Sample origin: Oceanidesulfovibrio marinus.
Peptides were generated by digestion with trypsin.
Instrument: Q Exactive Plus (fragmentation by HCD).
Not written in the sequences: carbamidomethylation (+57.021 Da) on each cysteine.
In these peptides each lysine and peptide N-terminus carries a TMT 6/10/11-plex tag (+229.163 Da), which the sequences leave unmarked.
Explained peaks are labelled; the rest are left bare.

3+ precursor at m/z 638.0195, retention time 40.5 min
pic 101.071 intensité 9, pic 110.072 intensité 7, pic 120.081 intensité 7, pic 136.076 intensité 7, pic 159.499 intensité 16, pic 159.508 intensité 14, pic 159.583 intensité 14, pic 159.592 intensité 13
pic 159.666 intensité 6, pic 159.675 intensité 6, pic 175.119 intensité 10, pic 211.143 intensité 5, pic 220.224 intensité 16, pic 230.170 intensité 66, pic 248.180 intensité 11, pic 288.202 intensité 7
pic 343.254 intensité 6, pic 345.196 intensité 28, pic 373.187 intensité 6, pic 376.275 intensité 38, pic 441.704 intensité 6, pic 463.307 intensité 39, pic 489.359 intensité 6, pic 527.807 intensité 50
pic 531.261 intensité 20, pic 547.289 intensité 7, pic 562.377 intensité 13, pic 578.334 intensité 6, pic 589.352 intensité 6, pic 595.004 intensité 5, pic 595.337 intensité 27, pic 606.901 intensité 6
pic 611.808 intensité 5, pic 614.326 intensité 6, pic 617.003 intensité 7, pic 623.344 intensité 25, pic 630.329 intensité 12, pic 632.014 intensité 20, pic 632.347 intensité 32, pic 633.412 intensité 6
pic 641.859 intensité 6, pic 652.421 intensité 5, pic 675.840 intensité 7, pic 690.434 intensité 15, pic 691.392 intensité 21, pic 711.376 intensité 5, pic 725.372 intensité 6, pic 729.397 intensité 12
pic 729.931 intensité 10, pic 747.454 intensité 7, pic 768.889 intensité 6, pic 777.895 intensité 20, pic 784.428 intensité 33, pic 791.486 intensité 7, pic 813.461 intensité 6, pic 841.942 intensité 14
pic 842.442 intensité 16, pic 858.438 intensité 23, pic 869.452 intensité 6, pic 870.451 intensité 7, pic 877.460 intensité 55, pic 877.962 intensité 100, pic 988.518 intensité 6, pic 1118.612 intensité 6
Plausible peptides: no peptide assigned